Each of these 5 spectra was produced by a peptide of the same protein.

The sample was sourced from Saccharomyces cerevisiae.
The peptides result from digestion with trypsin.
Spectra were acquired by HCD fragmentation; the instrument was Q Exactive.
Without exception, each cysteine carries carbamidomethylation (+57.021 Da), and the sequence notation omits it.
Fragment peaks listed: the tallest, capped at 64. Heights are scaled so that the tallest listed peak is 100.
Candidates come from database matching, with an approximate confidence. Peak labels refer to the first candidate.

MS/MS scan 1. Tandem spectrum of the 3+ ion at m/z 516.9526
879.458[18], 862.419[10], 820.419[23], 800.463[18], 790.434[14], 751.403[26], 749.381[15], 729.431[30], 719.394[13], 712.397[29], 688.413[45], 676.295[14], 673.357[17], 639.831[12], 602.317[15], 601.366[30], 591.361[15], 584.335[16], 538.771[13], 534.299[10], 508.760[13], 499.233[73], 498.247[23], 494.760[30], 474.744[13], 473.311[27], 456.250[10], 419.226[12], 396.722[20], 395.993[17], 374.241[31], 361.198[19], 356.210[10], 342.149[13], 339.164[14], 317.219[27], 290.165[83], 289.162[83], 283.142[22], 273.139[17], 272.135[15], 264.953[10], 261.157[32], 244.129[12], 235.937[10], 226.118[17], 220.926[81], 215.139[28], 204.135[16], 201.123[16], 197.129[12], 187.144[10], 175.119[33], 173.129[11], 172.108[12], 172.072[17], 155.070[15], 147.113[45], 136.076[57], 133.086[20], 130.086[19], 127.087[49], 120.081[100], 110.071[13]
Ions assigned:
120.08,imm F
130.09,y1-17
147.11,y1
244.13,y2-17
261.16,y2
374.24,y3
456.25,b4-17
473.31,y4
474.74,b8^2+
538.77,b9^2+
584.34,y5-17
601.37,y5
602.32,b5
712.40,y6-17
729.43,y6
749.38,b6
800.46,y7
820.42,b7
ID: KKDTEFAQQVLNK
Assignment confidence: confident

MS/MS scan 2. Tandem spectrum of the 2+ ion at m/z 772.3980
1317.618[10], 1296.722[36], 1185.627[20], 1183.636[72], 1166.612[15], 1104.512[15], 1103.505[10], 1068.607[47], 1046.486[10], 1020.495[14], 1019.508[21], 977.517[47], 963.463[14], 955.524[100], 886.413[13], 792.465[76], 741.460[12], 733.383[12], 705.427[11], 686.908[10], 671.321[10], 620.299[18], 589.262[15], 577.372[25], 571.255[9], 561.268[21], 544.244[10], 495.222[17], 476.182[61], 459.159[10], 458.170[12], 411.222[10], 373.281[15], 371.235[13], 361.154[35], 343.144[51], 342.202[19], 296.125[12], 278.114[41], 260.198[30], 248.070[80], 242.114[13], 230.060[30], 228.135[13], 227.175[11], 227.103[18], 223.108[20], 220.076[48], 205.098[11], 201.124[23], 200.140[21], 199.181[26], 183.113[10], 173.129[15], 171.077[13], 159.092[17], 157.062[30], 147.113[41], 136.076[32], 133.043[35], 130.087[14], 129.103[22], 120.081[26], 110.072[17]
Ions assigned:
120.08,imm F
129.10,y1-18
130.09,y1-17
133.04,a1
136.08,imm Y
147.11,y1
173.13,int SL-28
183.11,int SL-18
199.18,int LL-28
201.12,int SL
205.10,int GF
220.08,a2
227.18,int LL
230.06,b2-18
248.07,b2
260.20,y2
342.20,int LDL
343.14,b3-18
361.15,b3
373.28,y3
458.17,b4-18
476.18,b4
561.27,a5
571.26,b5-18
577.37,y5
589.26,b5
705.43,y6
792.47,y7
955.52,y8
1068.61,y9
1166.61,y10-17
1183.64,y10
1296.72,y11
ID: CSLDLYSQGFLLK
Assignment confidence: confident

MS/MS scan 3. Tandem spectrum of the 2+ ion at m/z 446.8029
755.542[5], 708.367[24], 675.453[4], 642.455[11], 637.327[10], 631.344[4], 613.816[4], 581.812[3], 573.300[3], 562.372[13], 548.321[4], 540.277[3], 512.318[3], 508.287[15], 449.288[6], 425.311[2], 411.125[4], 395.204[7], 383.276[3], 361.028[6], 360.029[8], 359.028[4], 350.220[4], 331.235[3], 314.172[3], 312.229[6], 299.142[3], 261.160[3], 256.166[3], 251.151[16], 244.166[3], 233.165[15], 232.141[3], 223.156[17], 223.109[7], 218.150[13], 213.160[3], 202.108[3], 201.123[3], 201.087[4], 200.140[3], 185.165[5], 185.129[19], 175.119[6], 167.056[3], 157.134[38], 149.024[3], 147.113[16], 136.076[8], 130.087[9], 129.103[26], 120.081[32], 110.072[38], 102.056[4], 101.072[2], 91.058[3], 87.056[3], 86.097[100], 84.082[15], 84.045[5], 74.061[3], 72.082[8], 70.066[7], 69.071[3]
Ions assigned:
72.08,imm V
84.08,imm K-17
86.10,imm L/I
110.07,imm H
129.10,y1-18
130.09,y1-17
147.11,y1
157.13,int IA-28
185.13,int IA
185.17,int LV-28
200.14,y2-18
201.12,y2-17
213.16,int LV
218.15,y2
223.16,a2
251.15,b2
312.23,int LVV
331.24,y3
350.22,b3
425.31,int LVVL
449.29,b4
562.37,b5
642.46,y6
675.45,b6
755.54,y7
ID: HLVVLIAK
Assignment confidence: confident

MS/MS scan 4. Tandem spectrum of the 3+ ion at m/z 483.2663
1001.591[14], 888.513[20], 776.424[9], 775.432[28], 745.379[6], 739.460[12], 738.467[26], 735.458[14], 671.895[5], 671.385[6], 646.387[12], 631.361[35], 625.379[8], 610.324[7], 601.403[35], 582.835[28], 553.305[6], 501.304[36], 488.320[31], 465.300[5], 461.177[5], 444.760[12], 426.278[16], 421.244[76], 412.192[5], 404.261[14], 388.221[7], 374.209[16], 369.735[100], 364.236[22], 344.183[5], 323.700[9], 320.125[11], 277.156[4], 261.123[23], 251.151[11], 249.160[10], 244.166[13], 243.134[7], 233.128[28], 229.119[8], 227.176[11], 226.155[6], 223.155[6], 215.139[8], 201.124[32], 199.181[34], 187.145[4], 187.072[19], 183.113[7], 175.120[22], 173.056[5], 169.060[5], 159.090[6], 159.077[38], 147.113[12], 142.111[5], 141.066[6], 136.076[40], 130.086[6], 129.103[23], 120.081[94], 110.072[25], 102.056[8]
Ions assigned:
102.06,imm E
136.08,imm Y
159.08,a2
169.06,b2-18
175.12,y1
187.07,b2
323.70,y5^2+
344.18,int EIT
374.21,int PYL
388.22,y6^2+
404.26,y3
421.24,y10^3+
444.76,y7^2+
501.30,y8^2+
582.84,y9^2+
631.36,y10^2+
646.39,y5
745.38,int PYLIEE
775.43,y6
888.51,y7
1001.59,y8
ID: DAPYLIEEITKR
Assignment confidence: confident

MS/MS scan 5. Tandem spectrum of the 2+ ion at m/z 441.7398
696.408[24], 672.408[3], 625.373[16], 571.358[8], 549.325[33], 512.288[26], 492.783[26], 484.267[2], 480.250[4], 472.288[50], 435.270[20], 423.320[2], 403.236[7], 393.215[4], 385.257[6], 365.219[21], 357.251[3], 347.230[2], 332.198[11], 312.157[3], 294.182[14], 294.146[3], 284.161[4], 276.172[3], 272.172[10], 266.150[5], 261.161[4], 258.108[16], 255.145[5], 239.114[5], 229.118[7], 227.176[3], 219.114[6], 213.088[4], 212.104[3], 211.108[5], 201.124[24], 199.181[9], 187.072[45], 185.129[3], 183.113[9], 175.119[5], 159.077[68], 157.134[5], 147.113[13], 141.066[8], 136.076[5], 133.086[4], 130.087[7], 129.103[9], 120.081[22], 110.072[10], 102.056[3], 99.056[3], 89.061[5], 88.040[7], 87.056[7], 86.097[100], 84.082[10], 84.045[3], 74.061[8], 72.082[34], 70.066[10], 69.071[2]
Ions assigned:
84.08,imm K-17
86.10,imm L/I
88.04,a1
120.08,imm F
129.10,y1-18
130.09,y1-17
147.11,y1
157.13,int AI-28
159.08,a2
185.13,int AI
187.07,b2
219.11,int FA
258.11,b3
261.16,int IF
276.17,y2-18
294.18,y2
332.20,int AIF
365.22,y3
403.24,int AAIF
512.29,y4
625.37,y5
696.41,y6
ID: DAAIFAFK
Assignment confidence: confident

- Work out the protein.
  Superkiller protein 3 (SKI3, P17883).

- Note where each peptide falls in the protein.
  CSLDLYSQGFLLK (817-829), DAAIFAFK (969-976), KKDTEFAQQVLNK (1032-1044), HLVVLIAK (1261-1268), DAPYLIEEITKR (1338-1349).

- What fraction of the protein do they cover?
  Sequence coverage is 4% (54 of 1432 residues).